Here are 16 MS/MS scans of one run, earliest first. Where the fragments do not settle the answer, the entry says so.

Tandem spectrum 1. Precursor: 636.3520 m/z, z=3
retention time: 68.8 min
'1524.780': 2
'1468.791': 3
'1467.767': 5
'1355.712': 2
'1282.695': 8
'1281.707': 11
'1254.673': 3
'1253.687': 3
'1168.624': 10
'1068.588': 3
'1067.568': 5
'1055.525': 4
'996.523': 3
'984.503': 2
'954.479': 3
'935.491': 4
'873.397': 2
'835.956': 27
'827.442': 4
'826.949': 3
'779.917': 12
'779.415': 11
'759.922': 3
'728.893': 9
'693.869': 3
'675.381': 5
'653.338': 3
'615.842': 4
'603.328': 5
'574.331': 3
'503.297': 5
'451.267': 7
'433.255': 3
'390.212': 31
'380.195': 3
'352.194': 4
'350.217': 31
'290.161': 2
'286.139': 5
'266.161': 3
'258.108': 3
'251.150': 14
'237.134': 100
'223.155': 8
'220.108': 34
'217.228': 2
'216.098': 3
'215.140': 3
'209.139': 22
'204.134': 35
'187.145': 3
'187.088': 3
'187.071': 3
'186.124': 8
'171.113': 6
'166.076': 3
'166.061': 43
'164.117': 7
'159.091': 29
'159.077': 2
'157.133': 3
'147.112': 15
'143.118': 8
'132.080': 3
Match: VHLTPEE(+14.02)KTAVNALWGK
Conf.: 55%
Alternatives: VHLTPE(+14.02)EKTAVNALWGK, 5%; VHLTPEEK(+14.02)TAVNALWGK, 5%
The doubt is over which residue is modified.
Fragment ions, taking the likeliest candidate: 147.112 y1 +K; 204.134 y2 +G; 390.212 y3 +W; 503.297 y4 +L; 574.331 y5 +A; 615.842 y11++; 728.893 y13++ +PE; 779.415 y14++ +T; 835.956 y15++ +L; 603.328 y16+++ +H; 237.134 b2 +VH; 350.217 b3 +L; 451.267 b4 +T; 186.124 y2-H2O; 826.949 y15-H2O++; 827.442 y15-NH3++; 433.255 b4-H2O; 693.869 b13-H2O++; 209.139 a2; 143.118 internal-AV-CO; 171.113 internal-AV; 187.145 internal-LT-CO; 215.140 internal-LT; 223.155 internal-HL-CO; 251.150 internal-HL; 352.194 internal-HLT; 159.091 Imm-W; 779.917 y14++ isotope

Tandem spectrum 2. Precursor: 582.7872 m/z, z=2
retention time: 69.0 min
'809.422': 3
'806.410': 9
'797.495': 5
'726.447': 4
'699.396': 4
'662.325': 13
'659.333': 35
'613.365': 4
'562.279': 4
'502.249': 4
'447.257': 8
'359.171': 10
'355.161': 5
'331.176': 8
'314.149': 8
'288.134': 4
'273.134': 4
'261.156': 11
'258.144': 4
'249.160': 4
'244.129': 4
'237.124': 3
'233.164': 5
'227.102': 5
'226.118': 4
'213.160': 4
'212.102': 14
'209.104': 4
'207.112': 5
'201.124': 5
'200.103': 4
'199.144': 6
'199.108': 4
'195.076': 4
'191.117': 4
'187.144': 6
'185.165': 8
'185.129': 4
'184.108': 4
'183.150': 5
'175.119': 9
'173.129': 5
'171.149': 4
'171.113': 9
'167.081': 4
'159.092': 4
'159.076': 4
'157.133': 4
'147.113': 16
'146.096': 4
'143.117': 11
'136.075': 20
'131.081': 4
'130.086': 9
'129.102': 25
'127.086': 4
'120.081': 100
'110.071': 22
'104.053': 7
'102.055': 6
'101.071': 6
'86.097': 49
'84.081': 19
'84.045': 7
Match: (+26.02)-QGFFPDSVNK
Conf.: 90%
From protein: Apolipoprotein B-100 (APOB, P04114)
Position in protein: 708-717
Order not fixed by the main ion series: Q1-G2, S7-V8
Fragment ions: 147.113 y1 +K; 261.156 y2 +N; 447.257 y4 +SV; 562.279 y5 +D; 659.333 y6 +P; 806.410 y7 +F; 212.102 b2 +(+26.02)-QG; 359.171 b3 +F; 129.102 y1-H2O; 130.086 y1-NH3; 244.129 y2-NH3; 273.134 y5-NH3++; 195.076 b2-NH3; 127.086 a1; 184.108 a2; 331.176 a3; 84.045 Imm-Q-NH3; 84.081 Imm-K-NH3; 101.071 Imm-Q; 120.081 Imm-F

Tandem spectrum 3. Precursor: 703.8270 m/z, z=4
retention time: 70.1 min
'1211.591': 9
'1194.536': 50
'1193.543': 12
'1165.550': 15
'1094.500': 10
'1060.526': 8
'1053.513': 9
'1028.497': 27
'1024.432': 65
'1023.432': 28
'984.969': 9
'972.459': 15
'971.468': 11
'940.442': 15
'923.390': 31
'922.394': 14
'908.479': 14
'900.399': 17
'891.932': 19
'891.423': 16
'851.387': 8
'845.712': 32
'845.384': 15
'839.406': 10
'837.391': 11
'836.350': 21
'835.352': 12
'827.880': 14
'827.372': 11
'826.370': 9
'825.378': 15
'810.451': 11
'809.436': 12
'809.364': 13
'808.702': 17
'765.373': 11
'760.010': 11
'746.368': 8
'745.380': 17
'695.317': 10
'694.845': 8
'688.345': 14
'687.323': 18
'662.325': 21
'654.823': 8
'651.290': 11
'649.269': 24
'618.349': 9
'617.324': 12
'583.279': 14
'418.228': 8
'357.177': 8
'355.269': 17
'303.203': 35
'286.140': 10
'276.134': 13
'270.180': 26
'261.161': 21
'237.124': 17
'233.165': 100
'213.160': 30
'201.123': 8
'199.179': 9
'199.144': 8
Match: LFQFHFHW(+15.99)GSTNEHGSEHTVDGVK
Conf.: 30%
Alternatives: LFQFH(+15.99)FHWGSTNEHGSEHTVDGVK, 5%; LFQFHFH(+15.99)WGSTNEHGSEHTVDGVK, 5%
The doubt is over which residue is modified.
Fragment ions, taking the likeliest candidate: 303.203 y3 +GVK; 418.228 y4 +D; 618.349 y6 +TV; 971.468 y9 +SEH; 1028.497 y10 +G; 1165.550 y11 +H; 583.279 y11++; 827.372 y16++; 808.702 y21+++; 851.387 y22+++ +Q; 900.399 y23+++ +F; 261.161 b2 +LF; 940.442 b7-NH3; 233.165 a2; 827.880 y16++ isotope

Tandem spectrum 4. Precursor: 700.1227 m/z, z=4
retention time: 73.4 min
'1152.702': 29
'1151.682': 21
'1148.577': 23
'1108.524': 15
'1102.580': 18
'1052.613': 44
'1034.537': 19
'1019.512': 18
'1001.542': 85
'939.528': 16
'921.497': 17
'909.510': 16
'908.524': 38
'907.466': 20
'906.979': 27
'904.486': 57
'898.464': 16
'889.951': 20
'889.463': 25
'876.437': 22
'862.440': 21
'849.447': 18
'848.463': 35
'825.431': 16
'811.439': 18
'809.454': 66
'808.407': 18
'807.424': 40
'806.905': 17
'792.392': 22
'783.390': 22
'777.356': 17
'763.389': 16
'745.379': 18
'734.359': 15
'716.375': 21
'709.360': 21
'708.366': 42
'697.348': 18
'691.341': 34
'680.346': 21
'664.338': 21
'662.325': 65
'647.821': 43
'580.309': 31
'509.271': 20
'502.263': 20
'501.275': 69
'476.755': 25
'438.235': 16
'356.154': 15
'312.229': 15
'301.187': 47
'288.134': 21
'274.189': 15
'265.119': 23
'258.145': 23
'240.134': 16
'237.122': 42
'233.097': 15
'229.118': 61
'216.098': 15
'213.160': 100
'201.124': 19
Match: VTITC(+57.02)RASQSISSWLAWYQQKPGK as its M+2 isotope
Conf.: 60%
Fragment ions: 301.187 y3 +PGK; 848.463 y7; 1034.537 y8 +W; 889.951 y15++; 201.124 b2 +VT; 889.463 b8; 509.271 b9++ +Q; 1102.580 y19-NH3++

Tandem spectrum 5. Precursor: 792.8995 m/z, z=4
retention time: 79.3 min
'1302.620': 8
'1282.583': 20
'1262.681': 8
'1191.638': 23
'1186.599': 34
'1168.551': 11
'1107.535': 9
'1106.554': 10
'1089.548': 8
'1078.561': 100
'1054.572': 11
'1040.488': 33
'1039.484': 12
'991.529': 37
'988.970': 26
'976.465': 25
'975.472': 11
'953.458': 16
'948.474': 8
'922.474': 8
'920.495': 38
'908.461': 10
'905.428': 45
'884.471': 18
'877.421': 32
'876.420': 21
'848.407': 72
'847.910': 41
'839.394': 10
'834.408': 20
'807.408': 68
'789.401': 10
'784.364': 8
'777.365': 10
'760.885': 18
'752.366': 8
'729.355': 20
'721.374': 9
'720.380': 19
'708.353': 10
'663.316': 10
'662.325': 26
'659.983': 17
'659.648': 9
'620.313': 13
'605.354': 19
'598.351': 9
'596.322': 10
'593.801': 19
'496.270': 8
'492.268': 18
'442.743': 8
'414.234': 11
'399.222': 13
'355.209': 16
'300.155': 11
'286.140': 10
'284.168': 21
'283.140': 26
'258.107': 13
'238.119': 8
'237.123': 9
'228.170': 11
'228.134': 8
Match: KVADALTNAVAHVDDM(+15.99)PNALS(+27.99)ALSDLHAHK
Conf.: 55%
Fragment ions: 284.168 y2 +HK; 355.209 y3 +A; 492.268 y4 +H; 605.354 y5 +L; 720.380 y6 +D; 807.408 y7 +S; 920.495 y8 +L; 991.529 y9 +A; 496.270 y9++; 1106.554 y10 +S(+27.99); 659.983 y18+++; 729.355 y20+++ +AH; 228.170 b2 +KV; 414.234 b4 +AD; 598.351 b6 +AL; 884.471 b9 +TNA; 442.743 b9++; 1054.572 b11 +VA; 1191.638 b12 +H; 596.322 b12++; 760.885 b15++ +VDD; 834.408 b16++ +M(+15.99); 975.472 b19++ +PNA; 1089.548 b21++ +LS(+27.99); 789.401 y7-H2O; 752.366 b15-NH3++; 258.107 internal-ADA; 283.140 internal-PNA; 286.140 internal-VAD; 300.155 internal-DAL

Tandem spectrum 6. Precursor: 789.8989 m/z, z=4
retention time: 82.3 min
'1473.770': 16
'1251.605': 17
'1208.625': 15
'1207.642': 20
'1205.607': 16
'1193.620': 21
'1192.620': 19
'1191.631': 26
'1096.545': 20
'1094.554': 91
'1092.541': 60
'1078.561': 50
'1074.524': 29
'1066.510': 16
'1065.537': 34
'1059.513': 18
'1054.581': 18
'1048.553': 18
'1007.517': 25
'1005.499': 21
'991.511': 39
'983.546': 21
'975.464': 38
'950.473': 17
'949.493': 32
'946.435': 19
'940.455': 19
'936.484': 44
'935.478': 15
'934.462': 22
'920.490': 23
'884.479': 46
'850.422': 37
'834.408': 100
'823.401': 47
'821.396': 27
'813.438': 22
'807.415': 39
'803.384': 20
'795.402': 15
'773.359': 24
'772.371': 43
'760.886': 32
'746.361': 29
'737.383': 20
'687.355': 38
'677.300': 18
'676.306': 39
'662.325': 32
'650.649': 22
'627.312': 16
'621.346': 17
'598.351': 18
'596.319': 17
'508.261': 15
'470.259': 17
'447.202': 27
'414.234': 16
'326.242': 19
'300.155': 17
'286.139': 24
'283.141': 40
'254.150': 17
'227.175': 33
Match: KVADALTNAVAHVDDM(+15.99)PNALSALSDLHAH(+15.99)K
Conf.: 35%
Alternatives: KVADALTNAVAHVDDM(+15.99)PNALSALSDLH(+15.99)AHK, 35%
The doubt is over which residue is modified.
Fragment ions, taking the likeliest candidate: 508.261 y4; 621.346 y5 +L; 823.401 y7 +SD; 936.484 y8 +L; 1007.517 y9 +A; 1094.554 y10 +S; 1207.642 y11 +L; 414.234 b4; 598.351 b6 +AL; 813.438 b8 +TN; 884.479 b9 +A; 983.546 b10 +V; 1054.581 b11 +A; 1191.631 b12 +H; 596.319 b12++; 760.886 b15++ +VDD; 834.408 b16++ +M(+15.99); 975.464 b19++ +PNA; 650.649 b19+++; 283.141 y2-NH3; 1066.510 b21-H2O++; 286.139 internal-VAD; 300.155 internal-DAL

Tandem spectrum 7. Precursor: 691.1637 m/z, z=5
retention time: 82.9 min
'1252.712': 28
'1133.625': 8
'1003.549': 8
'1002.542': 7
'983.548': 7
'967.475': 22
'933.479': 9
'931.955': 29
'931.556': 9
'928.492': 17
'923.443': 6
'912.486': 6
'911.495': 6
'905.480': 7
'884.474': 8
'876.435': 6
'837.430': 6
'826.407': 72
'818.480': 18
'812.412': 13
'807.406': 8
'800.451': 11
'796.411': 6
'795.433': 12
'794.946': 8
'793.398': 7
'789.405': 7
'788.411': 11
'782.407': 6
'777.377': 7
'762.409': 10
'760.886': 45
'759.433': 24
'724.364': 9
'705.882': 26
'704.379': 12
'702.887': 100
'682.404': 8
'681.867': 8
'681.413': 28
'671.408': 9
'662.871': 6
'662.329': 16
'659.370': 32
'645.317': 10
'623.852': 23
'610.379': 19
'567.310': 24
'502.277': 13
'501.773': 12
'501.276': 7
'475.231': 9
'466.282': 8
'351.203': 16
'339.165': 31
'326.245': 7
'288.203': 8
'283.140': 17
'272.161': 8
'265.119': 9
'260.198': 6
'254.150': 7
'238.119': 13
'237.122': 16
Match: KVADALTNAVAHVDDMPNALSALSDLHAHK(+58.01)LR
Conf.: 35%
Fragment ions: 288.203 y2 +LR; 682.404 y5 +AHK(+58.01); 795.433 y14++; 884.474 b9; 983.548 b10 +V; 760.886 b15++; 826.407 b16++ +M; 931.955 b18++ +PN; 967.475 b19++ +A; 645.317 b19+++; 796.411 b8-NH3; 923.443 b18-NH3++; 254.150 internal-ALS-H2O; 272.161 internal-ALS; 283.140 internal-PNA

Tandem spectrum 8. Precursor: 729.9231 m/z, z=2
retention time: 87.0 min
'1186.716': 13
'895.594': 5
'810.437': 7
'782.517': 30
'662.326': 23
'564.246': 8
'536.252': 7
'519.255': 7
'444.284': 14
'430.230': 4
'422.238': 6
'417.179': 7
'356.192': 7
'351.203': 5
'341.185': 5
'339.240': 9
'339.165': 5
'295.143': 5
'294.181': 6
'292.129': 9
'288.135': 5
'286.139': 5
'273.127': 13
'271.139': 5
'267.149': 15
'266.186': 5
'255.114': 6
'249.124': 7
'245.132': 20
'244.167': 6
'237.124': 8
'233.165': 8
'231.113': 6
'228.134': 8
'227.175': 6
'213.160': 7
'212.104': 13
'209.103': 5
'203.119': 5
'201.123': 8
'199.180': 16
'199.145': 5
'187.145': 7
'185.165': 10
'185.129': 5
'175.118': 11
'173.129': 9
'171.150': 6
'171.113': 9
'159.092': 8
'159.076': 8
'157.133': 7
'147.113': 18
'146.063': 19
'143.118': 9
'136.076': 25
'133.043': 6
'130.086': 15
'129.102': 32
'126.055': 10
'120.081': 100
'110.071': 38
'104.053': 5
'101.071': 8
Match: (+26.02)-M(+15.99)VSGFIPLKPTVK
Conf.: 80%
Fragment ions: 147.113 y1 +K; 444.284 y4 +PTV; 782.517 y7 +PLK; 895.594 y8 +I; 1186.716 y11 +SGF; 273.127 b2 +(+26.02)-M(+15.99)V; 417.179 b4 +SG; 564.246 b5 +F; 129.102 y1-H2O; 130.086 y1-NH3; 255.114 b2-H2O; 146.063 a1; 245.132 a2; 536.252 a5; 292.129 internal-SGF; 339.240 internal-PLK; 104.053 Imm-M; 120.081 Imm-F

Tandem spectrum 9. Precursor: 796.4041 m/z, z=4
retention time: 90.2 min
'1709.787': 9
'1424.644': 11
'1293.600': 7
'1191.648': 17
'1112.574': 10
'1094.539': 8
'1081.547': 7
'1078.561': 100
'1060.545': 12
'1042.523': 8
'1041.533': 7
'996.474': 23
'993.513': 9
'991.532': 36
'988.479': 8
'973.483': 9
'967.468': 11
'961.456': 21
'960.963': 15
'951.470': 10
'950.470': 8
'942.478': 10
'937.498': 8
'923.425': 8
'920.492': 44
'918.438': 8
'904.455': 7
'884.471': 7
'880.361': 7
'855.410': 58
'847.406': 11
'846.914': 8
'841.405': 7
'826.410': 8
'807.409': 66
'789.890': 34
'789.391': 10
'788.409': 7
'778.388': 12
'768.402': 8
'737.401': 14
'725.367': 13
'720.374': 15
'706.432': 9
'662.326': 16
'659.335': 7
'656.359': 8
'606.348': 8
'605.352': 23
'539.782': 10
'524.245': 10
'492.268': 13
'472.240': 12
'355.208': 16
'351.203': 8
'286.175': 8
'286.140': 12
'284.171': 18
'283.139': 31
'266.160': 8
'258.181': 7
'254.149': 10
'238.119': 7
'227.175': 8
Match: K(+58.01)VADALTNAVAHVDDMPNALSALSDLHAHK
Conf.: 70%
Fragment ions: 284.171 y2 +HK; 355.208 y3 +A; 492.268 y4 +H; 605.352 y5 +L; 720.374 y6 +D; 807.409 y7 +S; 920.492 y8 +L; 991.532 y9 +A; 1078.561 y10 +S; 539.782 y10++; 1191.648 y11 +L; 737.401 y14++ +PNA; 967.468 y18++; 904.455 y26+++; 286.175 b2 +K(+58.01)V; 472.240 b4 +AD; 656.359 b6 +AL; 942.478 b9 +TNA; 789.890 b15++; 855.410 b16++ +M; 960.963 b18++ +PN; 996.474 b19++ +A; 266.160 y2-H2O; 789.391 y7-H2O; 1060.545 y10-H2O; 258.181 a2; 283.139 internal-PNA; 286.140 internal-VAD

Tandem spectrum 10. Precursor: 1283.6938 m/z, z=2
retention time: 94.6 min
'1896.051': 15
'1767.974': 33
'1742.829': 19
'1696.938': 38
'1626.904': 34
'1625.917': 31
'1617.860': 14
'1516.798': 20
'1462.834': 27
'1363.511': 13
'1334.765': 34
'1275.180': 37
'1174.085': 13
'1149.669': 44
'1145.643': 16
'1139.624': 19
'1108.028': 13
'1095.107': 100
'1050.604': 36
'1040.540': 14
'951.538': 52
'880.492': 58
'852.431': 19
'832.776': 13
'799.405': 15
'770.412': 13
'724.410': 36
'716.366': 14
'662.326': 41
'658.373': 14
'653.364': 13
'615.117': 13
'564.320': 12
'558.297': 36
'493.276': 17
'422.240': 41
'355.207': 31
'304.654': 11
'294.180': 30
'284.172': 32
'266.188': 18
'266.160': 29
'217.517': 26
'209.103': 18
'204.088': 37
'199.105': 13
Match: EFTPPVQAAYQK(+57.02)VVAGVANALAHK
Conf.: 90%
From protein: Hemoglobin subunit beta (HBB, P68871)
Position in protein: 122-145
Order not fixed by the main ion series: E1-F2, P4-V6, G16-V17, N19-L21, H23-K24
Fragment ions: 284.172 y2 +HK; 355.207 y3 +A; 653.364 y6 +NAL; 724.410 y7 +A; 880.492 y9 +GV; 951.538 y10 +A; 1050.604 y11 +V; 1149.669 y12 +V; 1334.765 y13 +K(+57.02); 1462.834 y14 +Q; 1625.917 y15 +Y; 1696.938 y16 +A; 1767.974 y17 +A; 1896.051 y18 +Q; 1095.107 y21++ +PPV; 1145.643 y22++ +T; 799.405 b7; 1516.798 b13; 266.160 y2-H2O; 852.431 b8-H2O; 1275.180 prec-NH3++; 199.105 internal-TP; 209.103 internal-AH; 294.180 internal-PPV; 422.240 internal-PPVQ; 493.276 internal-PPVQA

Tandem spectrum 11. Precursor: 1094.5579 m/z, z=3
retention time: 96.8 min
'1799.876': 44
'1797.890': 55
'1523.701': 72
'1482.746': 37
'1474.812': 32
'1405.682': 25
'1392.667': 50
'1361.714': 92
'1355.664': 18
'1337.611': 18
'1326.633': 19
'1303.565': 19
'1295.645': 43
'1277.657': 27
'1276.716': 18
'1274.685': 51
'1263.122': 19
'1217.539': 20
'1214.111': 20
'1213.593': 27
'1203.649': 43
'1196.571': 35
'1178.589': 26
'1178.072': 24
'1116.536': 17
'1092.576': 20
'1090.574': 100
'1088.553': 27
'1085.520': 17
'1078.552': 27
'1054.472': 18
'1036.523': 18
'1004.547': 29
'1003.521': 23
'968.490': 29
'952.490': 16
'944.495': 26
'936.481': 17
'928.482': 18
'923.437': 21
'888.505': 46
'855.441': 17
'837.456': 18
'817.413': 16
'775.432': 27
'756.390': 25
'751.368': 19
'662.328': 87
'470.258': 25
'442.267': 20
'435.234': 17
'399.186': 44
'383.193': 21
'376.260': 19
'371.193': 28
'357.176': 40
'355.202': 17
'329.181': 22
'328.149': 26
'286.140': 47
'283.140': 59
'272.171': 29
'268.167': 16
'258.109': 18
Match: VADALTNAVAHVDDMPNALSALSDLH(+15.99)AHKLR
Conf.: 15%
Alternatives: VADALTNAVAHVDDMPNALSALSDLHAH(+15.99)KLR, 15%
The doubt is over which residue is modified.
Fragment ions, taking the likeliest candidate: 1092.576 y9; 1276.716 y11 +AL; 1178.589 y21++; 1214.111 y22++ +A; 286.140 b3 +VAD; 357.176 b4 +A; 470.258 b5 +L; 756.390 b8 +TNA; 855.441 b9 +V; 1277.657 b13; 1392.667 b14 +D; 1523.701 b15 +M; 1196.571 b24++; 936.481 y17-H2O++; 837.456 b9-H2O; 329.181 a4; 442.267 a5; 1088.553 prec-H2O+++; 258.109 internal-ADA; 283.140 internal-PNA; 371.193 internal-ADAL

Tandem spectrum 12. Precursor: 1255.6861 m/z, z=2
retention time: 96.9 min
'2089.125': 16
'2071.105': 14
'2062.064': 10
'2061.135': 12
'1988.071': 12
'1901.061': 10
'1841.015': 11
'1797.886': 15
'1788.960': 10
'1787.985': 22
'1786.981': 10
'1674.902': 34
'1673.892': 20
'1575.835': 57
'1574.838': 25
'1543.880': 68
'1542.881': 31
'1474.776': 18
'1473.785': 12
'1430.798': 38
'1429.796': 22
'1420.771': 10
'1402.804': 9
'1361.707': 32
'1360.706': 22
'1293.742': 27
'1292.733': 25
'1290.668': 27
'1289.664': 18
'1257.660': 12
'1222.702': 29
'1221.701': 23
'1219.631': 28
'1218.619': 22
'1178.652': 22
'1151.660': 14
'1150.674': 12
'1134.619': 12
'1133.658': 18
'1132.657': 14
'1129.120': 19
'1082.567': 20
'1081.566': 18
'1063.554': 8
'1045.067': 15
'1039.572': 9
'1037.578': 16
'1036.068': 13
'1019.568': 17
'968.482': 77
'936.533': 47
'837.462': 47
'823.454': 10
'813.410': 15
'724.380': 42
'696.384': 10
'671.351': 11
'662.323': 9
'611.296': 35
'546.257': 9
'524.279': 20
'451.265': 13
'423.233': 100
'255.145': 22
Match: LLSHC(+57.02)LLVTLAAHLPAEFTPAVH
Conf.: 99%
From protein: Hemoglobin subunit alpha (HBA1, P69905)
Position in protein: 101-123
Order not fixed by the main ion series: L1-H4, P15-E17, P20-A21, V22-H23
Fragment ions: 255.145 y2 +VH; 423.233 y4 +PA; 524.279 y5 +T; 671.351 y6 +F; 968.482 y9 +PAE; 1081.566 y10 +L; 1218.619 y11 +H; 1289.664 y12 +A; 1360.706 y13 +A; 1473.785 y14 +L; 1574.838 y15 +T; 1673.892 y16 +V; 1786.981 y17 +L; 451.265 b4; 611.296 b5 +C(+57.02); 724.380 b6 +L; 837.462 b7 +L; 936.533 b8 +V; 1037.578 b9 +T; 1221.701 b11 +LA; 1292.733 b12 +A; 1429.796 b13 +H; 1542.881 b14 +L; 1063.554 y10-H2O; 1019.568 b9-H2O; 1132.657 b10-H2O; 696.384 a6; 546.257 internal-PAEFT; 1082.567 y10 isotope; 1133.658 b10-H2O isotope; 1219.631 y11 isotope; 1222.702 b11 isotope; 1290.668 y12 isotope; 1293.742 b12 isotope; 1361.707 y13 isotope; 1430.798 b13 isotope; 1474.776 y14 isotope; 1674.902 y16 isotope

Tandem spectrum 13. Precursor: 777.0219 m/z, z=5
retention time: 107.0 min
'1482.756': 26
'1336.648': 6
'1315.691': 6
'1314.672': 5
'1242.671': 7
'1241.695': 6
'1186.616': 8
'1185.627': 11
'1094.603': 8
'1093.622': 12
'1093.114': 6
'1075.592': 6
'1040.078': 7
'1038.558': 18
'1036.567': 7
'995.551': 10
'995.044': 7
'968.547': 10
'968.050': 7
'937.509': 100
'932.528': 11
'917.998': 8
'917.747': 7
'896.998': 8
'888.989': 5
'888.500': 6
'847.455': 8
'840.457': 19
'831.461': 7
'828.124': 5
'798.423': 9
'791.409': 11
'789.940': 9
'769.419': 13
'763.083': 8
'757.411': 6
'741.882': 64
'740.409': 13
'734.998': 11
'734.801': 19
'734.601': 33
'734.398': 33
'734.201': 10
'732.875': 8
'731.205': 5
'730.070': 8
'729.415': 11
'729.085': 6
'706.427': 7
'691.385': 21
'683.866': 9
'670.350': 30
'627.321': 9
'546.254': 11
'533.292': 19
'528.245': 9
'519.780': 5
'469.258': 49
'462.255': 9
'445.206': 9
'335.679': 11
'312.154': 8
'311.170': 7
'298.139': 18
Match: VDPVNFK(+57.02)LLSHC(+57.02)LLVTLAAHLPAEFTPAVHASLDK
Conf.: 20%
Alternatives: VDPVNFKLLSH(+57.02)C(+57.02)LLVTLAAHLPAEFTPAVHASLDK, 15%
The doubt is over which residue is modified.
Fragment ions, taking the likeliest candidate: 462.255 y4; 533.292 y5 +A; 670.350 y6 +H; 335.679 y6++; 769.419 y7 +V; 840.457 y8 +A; 937.509 y9 +P; 469.258 y9++; 1038.558 y10 +T; 519.780 y10++; 1185.627 y11 +F; 1314.672 y12 +E; 1482.756 y14 +PA; 741.882 y14++; 798.423 y15++ +L; 734.201 y33^5; 312.154 b3 +VDP; 847.455 b14++; 896.998 b15++ +V; 732.875 y14-H2O++; 995.044 b17-H2O++; 995.551 b17-NH3++; 298.139 internal-PAE; 311.170 internal-PVN; 445.206 internal-PAEF; 546.254 internal-PAEFT; 734.398 y33^5 isotope; 734.601 y33^5 2nd isotope; 734.801 y33^5 3rd isotope

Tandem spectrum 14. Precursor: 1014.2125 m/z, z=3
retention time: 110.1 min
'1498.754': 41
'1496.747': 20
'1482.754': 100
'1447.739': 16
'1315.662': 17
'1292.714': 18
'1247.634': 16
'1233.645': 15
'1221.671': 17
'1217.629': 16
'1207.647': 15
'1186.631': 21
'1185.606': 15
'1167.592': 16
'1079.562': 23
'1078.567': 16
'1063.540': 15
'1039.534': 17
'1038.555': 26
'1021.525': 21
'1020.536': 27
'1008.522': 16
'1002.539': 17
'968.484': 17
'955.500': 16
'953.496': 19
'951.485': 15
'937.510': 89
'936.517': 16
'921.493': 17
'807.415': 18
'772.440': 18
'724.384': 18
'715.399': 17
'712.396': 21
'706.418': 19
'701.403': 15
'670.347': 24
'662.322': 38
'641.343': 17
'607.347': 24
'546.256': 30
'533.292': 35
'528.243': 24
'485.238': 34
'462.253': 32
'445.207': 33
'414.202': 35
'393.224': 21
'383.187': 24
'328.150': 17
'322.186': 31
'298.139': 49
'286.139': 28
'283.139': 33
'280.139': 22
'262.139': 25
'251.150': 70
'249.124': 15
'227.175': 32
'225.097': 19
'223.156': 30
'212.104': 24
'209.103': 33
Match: LLSHC(+57.02)LLVTLAAHLP(+15.99)AEFTPAVHASLDK
Conf.: 60%
Alternatives: LLSHC(+57.02)LLVTLAAH(+15.99)LPAEFTPAVHASLDK, 10%
The doubt is over which residue is modified.
Fragment ions, taking the likeliest candidate: 262.139 y2 +DK; 462.253 y4 +SL; 533.292 y5 +A; 670.347 y6 +H; 937.510 y9 +PAV; 1038.555 y10 +T; 1185.606 y11 +F; 1498.754 y14 +P(+15.99)AE; 1002.539 y19++; 227.175 b2 +LL; 724.384 b6; 936.517 b8 +LV; 1292.714 b12; 715.399 b13++ +H; 1447.739 b27++; 1020.536 y10-H2O; 1021.525 y10-NH3; 1008.522 prec-NH3+++; 280.139 internal-AAH; 322.186 internal-AHL; 393.224 internal-LAAH

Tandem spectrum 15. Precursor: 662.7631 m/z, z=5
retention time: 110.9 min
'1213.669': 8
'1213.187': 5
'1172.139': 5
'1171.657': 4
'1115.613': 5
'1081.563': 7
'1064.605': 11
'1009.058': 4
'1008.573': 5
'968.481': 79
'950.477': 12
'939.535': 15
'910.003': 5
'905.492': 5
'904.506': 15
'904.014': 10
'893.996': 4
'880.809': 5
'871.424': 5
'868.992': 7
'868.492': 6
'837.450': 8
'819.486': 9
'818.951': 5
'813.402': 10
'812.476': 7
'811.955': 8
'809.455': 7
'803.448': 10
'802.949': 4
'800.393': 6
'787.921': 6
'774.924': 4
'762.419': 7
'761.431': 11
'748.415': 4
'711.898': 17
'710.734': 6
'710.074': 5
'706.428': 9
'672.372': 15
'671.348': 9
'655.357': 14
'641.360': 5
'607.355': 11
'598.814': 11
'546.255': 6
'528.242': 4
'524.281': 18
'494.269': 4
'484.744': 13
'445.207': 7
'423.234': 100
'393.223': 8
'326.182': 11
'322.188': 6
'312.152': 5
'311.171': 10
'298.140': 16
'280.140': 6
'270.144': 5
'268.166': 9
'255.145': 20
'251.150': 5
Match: VDPVNFKLLSHC(+57.02)LLVTLAAHLPAEFTPAVH
Conf.: 90%
From protein: Hemoglobin subunit alpha (HBA1, P69905)
Position in protein: 94-123
Order not fixed by the main ion series: V1-P3, V4-L13, T16-H20, V29-H30
Fragment ions: 255.145 y2 +VH; 326.182 y3 +A; 423.234 y4 +P; 524.281 y5 +T; 671.348 y6 +F; 800.393 y7 +E; 871.424 y8 +A; 968.481 y9 +P; 484.744 y9++; 1081.563 y10 +L; 787.921 y15++; 837.450 y16++ +V; 893.996 y17++ +L; 312.152 b3 +VDP; 818.951 b14++; 868.492 b15++ +V; 1171.657 b21++; 950.477 y9-H2O; 1008.573 b9-H2O; 910.003 b16-H2O++; 251.150 internal-HL; 268.166 internal-PAV; 270.144 internal-TPA; 280.140 internal-AAH; 298.140 internal-PAE; 311.171 internal-PVN; 322.188 internal-AHL; 393.223 internal-LAAH; 445.207 internal-PAEF; 546.255 internal-PAEFT; 868.992 b15++ isotope

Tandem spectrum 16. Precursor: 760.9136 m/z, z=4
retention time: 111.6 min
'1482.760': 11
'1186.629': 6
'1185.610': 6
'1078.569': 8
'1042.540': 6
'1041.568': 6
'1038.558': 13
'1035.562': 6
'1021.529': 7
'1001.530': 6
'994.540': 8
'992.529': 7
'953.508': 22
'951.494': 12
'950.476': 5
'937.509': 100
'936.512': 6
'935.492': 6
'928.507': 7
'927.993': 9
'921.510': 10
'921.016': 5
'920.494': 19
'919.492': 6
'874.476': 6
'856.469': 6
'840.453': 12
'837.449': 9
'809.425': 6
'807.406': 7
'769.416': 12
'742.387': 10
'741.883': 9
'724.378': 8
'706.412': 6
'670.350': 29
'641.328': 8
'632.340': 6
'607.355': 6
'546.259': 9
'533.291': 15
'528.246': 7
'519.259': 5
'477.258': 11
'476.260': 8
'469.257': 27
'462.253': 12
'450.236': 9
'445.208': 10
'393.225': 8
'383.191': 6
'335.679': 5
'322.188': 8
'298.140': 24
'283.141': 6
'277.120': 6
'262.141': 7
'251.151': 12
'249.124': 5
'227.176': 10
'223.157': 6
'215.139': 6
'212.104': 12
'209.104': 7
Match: no confident match

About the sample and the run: This sample is of Homo sapiens origin. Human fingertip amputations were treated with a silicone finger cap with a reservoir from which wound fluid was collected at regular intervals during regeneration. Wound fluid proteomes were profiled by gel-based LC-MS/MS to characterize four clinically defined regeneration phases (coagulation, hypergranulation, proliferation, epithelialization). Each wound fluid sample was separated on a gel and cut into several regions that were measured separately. Recorded for this sample: material: wound fluid; clinical group: fingertip amputation wound; treatment: silicone finger cap. The sample was digested using trypsin. Data acquired on Q Exactive HF.